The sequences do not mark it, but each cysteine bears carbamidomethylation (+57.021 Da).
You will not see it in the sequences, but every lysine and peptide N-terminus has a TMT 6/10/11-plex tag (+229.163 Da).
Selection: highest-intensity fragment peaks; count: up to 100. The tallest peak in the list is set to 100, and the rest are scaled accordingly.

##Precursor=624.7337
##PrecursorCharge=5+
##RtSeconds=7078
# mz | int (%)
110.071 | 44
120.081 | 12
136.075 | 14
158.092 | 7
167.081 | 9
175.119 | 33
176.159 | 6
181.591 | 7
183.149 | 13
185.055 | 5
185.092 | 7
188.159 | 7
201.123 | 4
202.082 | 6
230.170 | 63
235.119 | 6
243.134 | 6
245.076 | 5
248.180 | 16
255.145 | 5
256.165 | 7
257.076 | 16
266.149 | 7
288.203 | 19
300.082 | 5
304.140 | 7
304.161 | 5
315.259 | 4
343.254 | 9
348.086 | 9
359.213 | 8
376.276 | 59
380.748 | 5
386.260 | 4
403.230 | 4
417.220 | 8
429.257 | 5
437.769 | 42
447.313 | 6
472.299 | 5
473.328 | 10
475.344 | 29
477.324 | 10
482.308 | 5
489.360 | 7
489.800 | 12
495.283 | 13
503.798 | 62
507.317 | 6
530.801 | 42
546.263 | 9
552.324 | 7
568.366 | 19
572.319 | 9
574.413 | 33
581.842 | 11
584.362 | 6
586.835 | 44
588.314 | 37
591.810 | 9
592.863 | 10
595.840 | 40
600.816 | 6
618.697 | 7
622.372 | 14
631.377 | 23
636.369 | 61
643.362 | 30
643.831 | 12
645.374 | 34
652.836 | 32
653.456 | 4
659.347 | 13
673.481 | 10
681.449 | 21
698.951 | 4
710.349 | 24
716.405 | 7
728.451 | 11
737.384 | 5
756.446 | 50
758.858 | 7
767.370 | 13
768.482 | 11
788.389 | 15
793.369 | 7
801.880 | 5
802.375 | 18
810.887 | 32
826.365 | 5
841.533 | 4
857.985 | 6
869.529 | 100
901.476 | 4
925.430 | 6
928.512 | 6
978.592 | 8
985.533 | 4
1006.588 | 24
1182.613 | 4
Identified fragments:
y_1 +R	175.119
y_2 +E	304.161
y_3 +V	403.230
y_4^2 +K	380.748
y_5^2 +N	437.769
y_6^2 +D	495.283
y_7^2 +A	530.801
y_8^2 +D	588.314
y_9^2 +E	652.836
y_10^2 +D	710.349
y_11^2 +N	767.370
y_12^2 +S	810.887
y_19^2	1182.613
b_1 +E	359.213
b_2 +I	472.299
b_4 +GN	643.362
b_5 +L	756.446
b_6 +L	869.529
b_7 +H	1006.588
b_7^2	503.798
b_8^2 +P	552.324
b_9^2 +S	595.840
b_10^2 +V	645.374
y_1-NH3	158.092
y_5-NH3^2	429.257
y_9-H2O^2	643.831
y_11-NH3^2	758.858
y_12-H2O^2	801.880
y_12-NH3^2	802.375
b_9-H2O^2	586.835
b_10-H2O^2	636.369
a_5	728.451
a_6	841.533
a_7	978.592
internal PS-H2O	167.081
internal PS	185.092
internal IS	201.123
internal SN	202.082
internal HP	235.119
internal DE	245.076
immonium H	110.071
intact tag	230.170
Suggested sequence: EIGNLLHPSVPISNDEDADNKVER [almost certain, 99%]
Mods: only the fixed ones; Calculated mass: 3118.6301 Da; Intensity explained: 61%; Bond coverage: 21 of 23; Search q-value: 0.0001

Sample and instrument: This sample is of Sus scrofa domesticus origin. Lung proteins extracted by boiling in SDS/NP-40 lysis buffer, BCA and in-gel quantitation, TMT 11-plex labelling, peptide fractionation, Orbitrap LC-MS with MS2, SPS-MS3 or RTS-MS3 acquisition. Cleaved with trypsin. The measurements used Orbitrap Fusion Lumos as the mass spectrometer and HCD for fragmentation.